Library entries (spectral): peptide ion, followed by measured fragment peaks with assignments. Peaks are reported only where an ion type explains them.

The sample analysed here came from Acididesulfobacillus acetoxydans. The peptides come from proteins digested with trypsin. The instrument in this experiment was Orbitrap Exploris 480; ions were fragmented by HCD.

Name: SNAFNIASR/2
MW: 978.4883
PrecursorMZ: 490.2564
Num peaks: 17
120.081 43 imm(F)
158.093 13 y1-17
174.089 8 a2
175.120 58 y1
185.056 10 b2-17
202.084 71 b2
245.127 10 a3
256.094 18 b3-17
262.153 7 y2
273.121 31 b3
316.166 7 y3-17
333.191 33 y3
446.275 27 y4
481.251 11 precursor-18^2
543.289 10 y5-17
560.318 100 y5
778.427 67 y7
Posterior probability: 99%